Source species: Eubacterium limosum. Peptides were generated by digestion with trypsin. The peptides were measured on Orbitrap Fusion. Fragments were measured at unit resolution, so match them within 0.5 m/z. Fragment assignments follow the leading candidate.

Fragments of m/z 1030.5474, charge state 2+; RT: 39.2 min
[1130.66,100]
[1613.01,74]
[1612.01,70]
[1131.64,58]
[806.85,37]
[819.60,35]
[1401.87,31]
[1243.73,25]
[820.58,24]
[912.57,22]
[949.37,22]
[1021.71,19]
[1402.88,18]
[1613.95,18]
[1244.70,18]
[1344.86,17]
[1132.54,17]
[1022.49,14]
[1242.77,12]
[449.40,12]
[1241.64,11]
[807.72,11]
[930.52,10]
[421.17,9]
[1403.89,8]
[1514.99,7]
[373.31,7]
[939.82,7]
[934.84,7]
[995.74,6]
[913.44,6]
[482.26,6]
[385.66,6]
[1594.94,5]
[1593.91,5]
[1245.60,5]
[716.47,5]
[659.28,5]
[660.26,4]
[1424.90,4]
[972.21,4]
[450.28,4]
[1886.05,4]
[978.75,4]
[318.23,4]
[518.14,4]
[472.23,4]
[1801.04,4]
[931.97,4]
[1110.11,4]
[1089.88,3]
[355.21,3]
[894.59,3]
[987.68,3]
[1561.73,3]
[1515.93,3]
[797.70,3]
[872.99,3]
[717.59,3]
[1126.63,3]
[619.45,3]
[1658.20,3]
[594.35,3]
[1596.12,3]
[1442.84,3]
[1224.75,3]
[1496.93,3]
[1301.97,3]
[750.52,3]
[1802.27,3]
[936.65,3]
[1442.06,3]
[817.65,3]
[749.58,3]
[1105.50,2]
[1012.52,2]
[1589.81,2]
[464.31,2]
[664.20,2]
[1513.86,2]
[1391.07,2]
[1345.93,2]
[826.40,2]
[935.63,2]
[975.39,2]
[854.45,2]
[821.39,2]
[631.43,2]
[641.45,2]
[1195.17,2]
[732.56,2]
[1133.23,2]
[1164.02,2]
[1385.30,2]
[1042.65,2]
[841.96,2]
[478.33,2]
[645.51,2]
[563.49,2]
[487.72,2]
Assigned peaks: 472.23 y4, 619.45 y5 +F, 732.56 y6 +I, 819.60 y7 +S, 1130.66 y10 +PVD, 1243.73 y11 +L, 1344.86 y12 +T, 1401.87 y13 +G, 1514.99 y14 +I, 1612.01 y15 +P, 806.85 y15²⁺, 949.37 y18²⁺ +PGM, 318.23 b3 +YPG, 449.40 b4 +M, 659.28 b6 +PI, 716.47 b7 +G, 930.52 b9 +TL, 1126.63 b11 +PV, 1241.64 b12 +D, 1886.05 b18, 1496.93 y14-H2O, 1593.91 y15-H2O, 641.45 b6-H2O, 912.57 b9-H2O, 421.17 a4, 631.43 a6, 1021.71 p-H2O²⁺, 450.28 b4 isotope, 820.58 y7 isotope, 913.44 b9-H2O isotope, 1131.64 y10 isotope, 1244.70 y11 isotope, 1345.93 y12 isotope, 1402.88 y13 isotope, 1515.93 y14 isotope, 1613.01 y15 isotope
What it could be:
* YPGMPIGTLPVDSIFSPIR | confident
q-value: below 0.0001; Species: Eubacterium limosum; Observed mass: 2059.080 Da; Residues whose order the peaks leave open: P2-G3, P10-V11, S16-I18